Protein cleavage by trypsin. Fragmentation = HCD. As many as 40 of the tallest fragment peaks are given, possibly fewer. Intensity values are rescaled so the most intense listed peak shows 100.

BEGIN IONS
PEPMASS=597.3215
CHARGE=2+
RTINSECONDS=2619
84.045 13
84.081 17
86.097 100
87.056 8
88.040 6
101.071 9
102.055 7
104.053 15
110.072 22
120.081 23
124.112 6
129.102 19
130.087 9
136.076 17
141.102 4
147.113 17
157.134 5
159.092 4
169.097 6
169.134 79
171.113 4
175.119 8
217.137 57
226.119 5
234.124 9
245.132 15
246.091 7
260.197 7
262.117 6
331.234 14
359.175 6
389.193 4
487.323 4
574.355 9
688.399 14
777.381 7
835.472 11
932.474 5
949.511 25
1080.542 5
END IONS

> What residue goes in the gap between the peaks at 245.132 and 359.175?
Observed 114.043, residue mass 114.043, matched to asparagine (N).

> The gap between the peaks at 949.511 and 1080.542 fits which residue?
Gap: 131.031 | Match: methionine (M) | Residue mass: 131.040

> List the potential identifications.
LMNFNSGVALK
Posterior probability: 0.99

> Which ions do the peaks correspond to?
imm L/I: 86.097
a2+: 217.137
y9+: 949.511
imm F: 120.081
y1-H2O+: 129.102
y1+: 147.113
imm K-NH3: 84.081
imm M: 104.053
b2+: 245.132
y3+: 331.234
y7+: 688.399
y8+: 835.472
int(NF-CO): 234.124
y6+: 574.355
y1-NH3+: 130.087
imm N: 87.056
y2+: 260.197
int(MN): 246.091
int(NF): 262.117
b3+: 359.175
y10+: 1080.542
y5+: 487.323
int(VA): 171.113

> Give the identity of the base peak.
m/z 86.097 is labelled imm L/I, which refers to the immonium ion of leucine or isoleucine.

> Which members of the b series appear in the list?
b2 and b3.